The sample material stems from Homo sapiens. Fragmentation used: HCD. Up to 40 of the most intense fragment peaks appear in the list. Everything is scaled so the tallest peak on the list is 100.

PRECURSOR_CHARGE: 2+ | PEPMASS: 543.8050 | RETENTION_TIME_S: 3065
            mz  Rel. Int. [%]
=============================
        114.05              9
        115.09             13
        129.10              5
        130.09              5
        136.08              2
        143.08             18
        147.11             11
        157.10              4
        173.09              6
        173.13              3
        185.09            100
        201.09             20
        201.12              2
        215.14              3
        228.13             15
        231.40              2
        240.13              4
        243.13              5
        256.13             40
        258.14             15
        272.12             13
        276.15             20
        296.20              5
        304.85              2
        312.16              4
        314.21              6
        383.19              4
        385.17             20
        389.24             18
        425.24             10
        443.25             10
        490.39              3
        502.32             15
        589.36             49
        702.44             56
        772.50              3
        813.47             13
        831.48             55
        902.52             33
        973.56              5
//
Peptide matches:
1. [Acetyl]-AAAELSLLEK | very high, 99%
Mods: acetylation on the N-terminus
Molecular formula: C48H83N11O17
Calculated monoisotopic mass: 1085.5968 Da
Precursor mass error: -1.3 ppm
Share of listed intensity explained: 94%
Taxon: Homo sapiens
Measured neutral mass: 1085.595 Da
Residues the ladder does not order: none
Ion assignments: 114.05: b1; 115.09: int. AA-CO; 129.10: y1-H2O; 130.09: y1-NH3; 143.08: int. AA; 147.11: y1; 157.10: a2; 173.09: int. AE-CO; 173.13: int. LS-CO; 185.09: b2; 201.09: int. AE; 201.12: int. LS; 215.14: int. EL-CO; 228.13: a3; 243.13: int. EL; 256.13: b3; 258.14: y2-H2O; 272.12: int. AAE; 276.15: y2; 296.20: int. LSL-H2O; 314.21: int. LSL; 385.17: b4; 389.24: y3; 443.25: y8-NH3 2+; 502.32: y4; 589.36: y5; 702.44: y6; 813.47: y7-H2O; 831.48: y7; 902.52: y8; 973.56: y9